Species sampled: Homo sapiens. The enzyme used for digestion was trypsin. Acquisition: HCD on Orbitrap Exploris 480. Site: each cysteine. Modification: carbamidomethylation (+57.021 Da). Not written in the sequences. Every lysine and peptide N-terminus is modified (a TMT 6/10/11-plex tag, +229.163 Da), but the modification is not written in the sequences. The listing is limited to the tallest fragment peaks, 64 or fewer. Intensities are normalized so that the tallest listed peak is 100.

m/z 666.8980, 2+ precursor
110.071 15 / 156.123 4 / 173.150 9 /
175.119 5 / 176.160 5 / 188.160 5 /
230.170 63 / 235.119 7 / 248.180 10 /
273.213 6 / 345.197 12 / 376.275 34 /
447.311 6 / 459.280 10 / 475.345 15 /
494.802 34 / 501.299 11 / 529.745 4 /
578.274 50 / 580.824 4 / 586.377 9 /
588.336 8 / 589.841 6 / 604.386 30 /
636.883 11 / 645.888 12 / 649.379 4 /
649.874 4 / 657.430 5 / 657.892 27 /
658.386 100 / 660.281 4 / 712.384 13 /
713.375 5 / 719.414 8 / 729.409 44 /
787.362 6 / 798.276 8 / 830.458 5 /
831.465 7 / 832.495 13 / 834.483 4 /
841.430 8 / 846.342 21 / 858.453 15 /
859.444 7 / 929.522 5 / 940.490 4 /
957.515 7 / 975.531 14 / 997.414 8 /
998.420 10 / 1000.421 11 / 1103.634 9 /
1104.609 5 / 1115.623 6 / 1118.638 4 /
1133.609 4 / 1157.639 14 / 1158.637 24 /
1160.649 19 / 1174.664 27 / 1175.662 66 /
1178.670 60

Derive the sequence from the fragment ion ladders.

From precursor m/z 666.8980 and charge 2+, the neutral mass comes to 1331.781 Da.

y ladder from the C-terminus, baseline water + proton = 19.018:
y1 376.275: +357.257 = K(+229.16)
y2 475.345: +99.070 = V
y3 604.386: +129.041 = E
y4 719.414: +115.028 = D
y5 832.495: +113.081 = L/I
From the final y ion to the full peptide (MH+): 500.29 = a gap that fits D + R, after taking off the terminal +229.16 (order open)

The b-ion series, read from the N-terminus, with a start of 1.007 (one proton):
b1 345.197: +344.190 = D with the terminal +229.16
b2 501.299: +156.102 = R
b4 729.409: +228.110 = a gap that fits D + L/I, or E + V, or M + P (order open)
b5 858.453: +129.044 = E
b6 957.515: +99.062 = V
Delta mass, final b ion to full peptide (MH+ minus water): 357.26 = K(+229.16)

So the match is DRLDEVK, and its mass works out to 1331.781 Da. Telling L from I takes more than these masses.

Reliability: 0.99
Marked peaks:
y1	376.275
y2	475.345
y3	604.386
y4	719.414
y5	832.495
y6²⁺	494.802
b1	345.197
b2	501.299
b4	729.409
b5	858.453
b6	957.515
y3-H2O	586.377
b4-NH3	712.384
b5-NH3	841.430
b6-NH3	940.490
a5	830.458
a6	929.522
prec-H2O²⁺	657.892
prec-NH3²⁺	658.386
whole tag	230.170